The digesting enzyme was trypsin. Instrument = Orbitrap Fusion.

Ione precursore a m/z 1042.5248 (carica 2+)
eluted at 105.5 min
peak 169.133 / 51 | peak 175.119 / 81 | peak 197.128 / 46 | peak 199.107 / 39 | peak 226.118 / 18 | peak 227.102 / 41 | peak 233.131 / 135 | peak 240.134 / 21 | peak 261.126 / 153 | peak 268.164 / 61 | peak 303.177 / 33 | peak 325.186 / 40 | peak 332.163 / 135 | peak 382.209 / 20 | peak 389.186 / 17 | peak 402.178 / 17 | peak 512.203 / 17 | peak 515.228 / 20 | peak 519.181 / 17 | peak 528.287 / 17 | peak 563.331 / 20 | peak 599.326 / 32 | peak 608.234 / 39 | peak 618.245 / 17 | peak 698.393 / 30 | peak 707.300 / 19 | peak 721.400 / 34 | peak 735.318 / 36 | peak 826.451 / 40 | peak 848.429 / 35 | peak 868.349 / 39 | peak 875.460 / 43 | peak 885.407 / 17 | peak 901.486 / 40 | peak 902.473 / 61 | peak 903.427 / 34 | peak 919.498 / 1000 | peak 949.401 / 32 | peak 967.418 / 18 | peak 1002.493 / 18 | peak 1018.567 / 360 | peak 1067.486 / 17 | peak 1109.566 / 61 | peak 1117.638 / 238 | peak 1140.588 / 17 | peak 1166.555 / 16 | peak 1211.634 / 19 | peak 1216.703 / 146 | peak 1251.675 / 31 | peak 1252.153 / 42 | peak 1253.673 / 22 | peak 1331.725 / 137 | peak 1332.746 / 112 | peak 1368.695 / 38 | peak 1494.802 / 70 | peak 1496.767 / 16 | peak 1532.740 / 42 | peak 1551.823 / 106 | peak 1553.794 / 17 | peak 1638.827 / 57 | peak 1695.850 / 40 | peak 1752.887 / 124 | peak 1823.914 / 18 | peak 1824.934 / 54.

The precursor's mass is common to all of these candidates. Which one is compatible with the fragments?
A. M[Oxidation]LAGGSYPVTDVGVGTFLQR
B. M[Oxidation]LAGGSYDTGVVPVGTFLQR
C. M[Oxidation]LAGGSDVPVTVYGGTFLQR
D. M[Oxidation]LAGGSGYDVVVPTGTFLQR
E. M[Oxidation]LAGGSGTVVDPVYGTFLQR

D (M[Oxidation]LAGGSGYDVVVPTGTFLQR). The number of matched b and y ions is 13 for A, 13 for B, 13 for C, 21 for D and 14 for E.

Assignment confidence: 0.99
Marked peaks: y1+ = 175.119; b2-CH4SO+ = 197.128; int. PT = 199.107; a2+ = 233.131; b2+ = 261.126; b3-CH4SO+ = 268.164; y2+ = 303.177; b4-CH4SO+ = 325.186; b3+ = 332.163; b5-CH4SO+ = 382.209; b4+ = 389.186; b6-H2O+ = 515.228; y4+ = 563.331; y6+ = 721.400; b8-H2O+ = 735.318; y16++ = 848.429; b9+ = 868.349; y8-H2O+ = 901.486; y8-NH3+ = 902.473; y8+ = 919.498; b10-H2O+ = 949.401; b10+ = 967.418; b11-CH4SO+ = 1002.493; y9+ = 1018.567; y10+ = 1117.638; y11+ = 1216.703; y12+ = 1331.725; y13+ = 1494.802; y14+ = 1551.823; y15+ = 1638.827; y16+ = 1695.850; y17+ = 1752.887; y18+ = 1823.914